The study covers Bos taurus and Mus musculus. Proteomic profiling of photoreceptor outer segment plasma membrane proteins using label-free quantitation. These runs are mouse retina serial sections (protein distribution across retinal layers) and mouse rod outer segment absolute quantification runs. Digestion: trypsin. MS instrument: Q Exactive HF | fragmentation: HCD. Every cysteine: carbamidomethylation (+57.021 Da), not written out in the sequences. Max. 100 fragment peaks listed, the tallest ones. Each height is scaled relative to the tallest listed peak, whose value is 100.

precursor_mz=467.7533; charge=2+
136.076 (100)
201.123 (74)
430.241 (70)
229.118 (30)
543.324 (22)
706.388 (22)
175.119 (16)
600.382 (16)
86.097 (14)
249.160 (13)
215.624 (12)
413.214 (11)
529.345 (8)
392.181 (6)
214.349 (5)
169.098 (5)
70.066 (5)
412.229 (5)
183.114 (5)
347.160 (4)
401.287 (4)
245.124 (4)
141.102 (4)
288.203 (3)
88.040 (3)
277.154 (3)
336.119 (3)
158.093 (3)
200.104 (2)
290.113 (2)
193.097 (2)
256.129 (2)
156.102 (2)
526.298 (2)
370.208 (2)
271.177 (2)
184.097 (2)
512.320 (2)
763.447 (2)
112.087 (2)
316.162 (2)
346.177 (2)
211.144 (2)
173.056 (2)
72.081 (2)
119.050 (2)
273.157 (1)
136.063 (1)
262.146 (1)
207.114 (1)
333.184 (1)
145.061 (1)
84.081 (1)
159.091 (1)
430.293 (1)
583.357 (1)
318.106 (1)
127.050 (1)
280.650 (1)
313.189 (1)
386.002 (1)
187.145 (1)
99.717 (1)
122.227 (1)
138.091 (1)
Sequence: DLYLPASR (99%)
Mods: none | Formula: C42H67N11O13 | Theoretical neutral mass: 933.4920 Da | Precursor error: +0.1 ppm | Backbone bonds with an ion: 5 of 7 | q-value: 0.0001 | Residues the ladder does not order: D1-L2, A6-S7
Identified fragments: 70.066 (imm(P)), 86.097 (imm(L/I)), 88.040 (a1), 112.087 (imm(R-NH3)), 136.076 (imm(Y)), 141.102 (internal-PA-CO), 158.093 (y1-NH3), 169.098 (internal-PA), 175.119 (y1), 201.123 (a2), 211.144 (internal-LP), 215.624 (y4^2), 229.118 (b2), 245.124 (y2-NH3), 249.160 (internal-LY-CO), 256.129 (internal-PAS), 277.154 (internal-LY), 316.162 (y3-NH3), 333.184 (y3), 392.181 (b3), 412.229 (y4-H2O), 413.214 (y4-NH3), 430.241 (y4), 526.298 (y5-NH3), 543.324 (y5), 706.388 (y6)